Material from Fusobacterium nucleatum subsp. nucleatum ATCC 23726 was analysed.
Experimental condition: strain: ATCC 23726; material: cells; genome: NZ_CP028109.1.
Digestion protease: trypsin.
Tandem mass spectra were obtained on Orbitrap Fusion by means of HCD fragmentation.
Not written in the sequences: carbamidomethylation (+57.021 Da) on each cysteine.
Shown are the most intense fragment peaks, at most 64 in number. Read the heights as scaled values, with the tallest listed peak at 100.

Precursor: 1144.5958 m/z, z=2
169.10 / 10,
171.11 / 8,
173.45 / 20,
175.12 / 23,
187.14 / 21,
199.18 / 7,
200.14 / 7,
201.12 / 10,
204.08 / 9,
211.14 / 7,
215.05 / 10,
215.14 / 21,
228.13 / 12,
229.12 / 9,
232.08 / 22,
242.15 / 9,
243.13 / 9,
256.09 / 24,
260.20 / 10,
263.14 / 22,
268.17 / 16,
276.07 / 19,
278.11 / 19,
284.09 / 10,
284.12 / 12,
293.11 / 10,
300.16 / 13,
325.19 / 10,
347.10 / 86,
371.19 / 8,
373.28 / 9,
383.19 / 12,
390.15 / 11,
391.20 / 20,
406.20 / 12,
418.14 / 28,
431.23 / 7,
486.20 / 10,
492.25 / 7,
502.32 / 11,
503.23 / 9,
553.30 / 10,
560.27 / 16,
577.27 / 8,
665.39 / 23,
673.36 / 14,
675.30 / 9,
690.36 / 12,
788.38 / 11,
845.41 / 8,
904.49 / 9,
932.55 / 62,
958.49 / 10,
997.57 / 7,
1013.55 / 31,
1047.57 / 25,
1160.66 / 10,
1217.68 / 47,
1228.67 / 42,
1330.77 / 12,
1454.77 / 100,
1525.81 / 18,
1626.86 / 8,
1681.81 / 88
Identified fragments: 175.12 y1 +R | 391.20 y3 +SE | 577.27 y4 +W | 690.36 y5 +L | 904.49 y7 +TI | 1228.67 y10 +PNL | 1454.77 y12 +PE | 1525.81 y13 +A | 1626.86 y14 +T | 215.14 b2 +TL | 492.25 b4 +YN | 187.14 a2 | 325.19 internal-PNL
Possible identities: {"TLYNLGTAPEPNLTILWSER": "99%"}
Modifications: none
Chemical formula: C104H162N26O32
Monoisotopic mass: 2287.1848 Da
Matched intensity: 25%
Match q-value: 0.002
Protein: Formate acetyltransferase (pflB, D5RDZ7)
Position in protein: 347-366
Measured neutral mass: 2287.177 Da
Termini: one end was not made by the enzyme
Order not shown by the fragments: T1-L2, Y3-N4, L5-G6, P9-E10, P11-L13, T14-I15, S18-E19